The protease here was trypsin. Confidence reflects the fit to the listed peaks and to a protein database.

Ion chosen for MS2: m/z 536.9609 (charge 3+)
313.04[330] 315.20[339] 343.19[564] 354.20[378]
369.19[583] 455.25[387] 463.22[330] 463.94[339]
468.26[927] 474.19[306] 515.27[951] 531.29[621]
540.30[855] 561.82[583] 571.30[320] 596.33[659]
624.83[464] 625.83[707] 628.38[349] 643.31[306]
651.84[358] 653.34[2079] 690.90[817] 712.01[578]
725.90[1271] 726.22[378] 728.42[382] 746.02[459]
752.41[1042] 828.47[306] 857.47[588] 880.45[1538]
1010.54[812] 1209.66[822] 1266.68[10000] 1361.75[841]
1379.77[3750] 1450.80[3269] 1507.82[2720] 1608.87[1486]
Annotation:
m/z 315.20: a4
m/z 343.19: b4
m/z 369.19: y3
m/z 468.26: y4
m/z 531.29: precursor-NH3 3+
m/z 561.82: y10 2+
m/z 571.30: b12 2+
m/z 596.33: y11-H2O 2+
m/z 624.83: y12-H2O 2+
m/z 653.34: y6
m/z 725.90: y14 2+
m/z 728.42: b8
m/z 752.41: y7
m/z 857.47: b9
m/z 1209.66: y11
m/z 1266.68: y12
m/z 1361.75: y13-H2O
m/z 1379.77: y13
m/z 1450.80: y14
m/z 1507.82: y15
m/z 1608.87: precursor
Hits: {"TGAIGSLKEVNAVGHR": 0.99}
Formula: C68H117N23O22 | Precursor error: -8.4 ppm | Intensity explained: 76% | Cleavages seen: 11 of 15 | Order taken from the database: L7-K8, N11-A12, G14-R16